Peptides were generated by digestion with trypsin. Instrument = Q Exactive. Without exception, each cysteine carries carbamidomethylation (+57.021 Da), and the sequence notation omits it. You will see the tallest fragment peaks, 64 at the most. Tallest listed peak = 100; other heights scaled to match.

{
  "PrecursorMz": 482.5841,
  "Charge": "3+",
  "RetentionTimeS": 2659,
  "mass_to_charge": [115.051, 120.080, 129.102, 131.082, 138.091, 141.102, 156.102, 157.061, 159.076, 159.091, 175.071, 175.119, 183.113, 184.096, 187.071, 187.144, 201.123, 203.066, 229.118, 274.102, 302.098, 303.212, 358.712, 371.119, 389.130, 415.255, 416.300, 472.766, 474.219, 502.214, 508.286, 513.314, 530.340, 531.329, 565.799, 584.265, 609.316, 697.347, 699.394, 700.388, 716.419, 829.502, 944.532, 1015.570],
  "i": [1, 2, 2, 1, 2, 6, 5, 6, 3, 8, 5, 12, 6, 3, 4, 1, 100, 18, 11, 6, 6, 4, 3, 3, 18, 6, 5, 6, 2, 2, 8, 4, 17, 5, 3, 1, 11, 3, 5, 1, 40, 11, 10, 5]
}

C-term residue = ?
Arginine, written R.

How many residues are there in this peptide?
12 residues long.

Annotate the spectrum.
159.076 = internal-DA-CO | 159.091 = imm. W | 175.071 = internal-SD-CO | 175.119 = y1 | 187.071 = internal-DA | 201.123 = a2 | 203.066 = internal-SD | 229.118 = b2 | 274.102 = internal-SDA | 302.098 = internal-DAD | 303.212 = y2 | 358.712 = y5++ | 389.130 = internal-SDAD | 415.255 = y6++ | 416.300 = y3 | 472.766 = y7++ | 474.219 = a5 | 502.214 = b5 | 508.286 = y8++ | 513.314 = y4-NH3 | 530.340 = y4 | 565.799 = y9++ | 609.316 = y10++ | 699.394 = y5-NH3 | 716.419 = y5 | 829.502 = y6 | 944.532 = y7 | 1015.570 = y8

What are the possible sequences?
DLSDADIWNLKR - 99%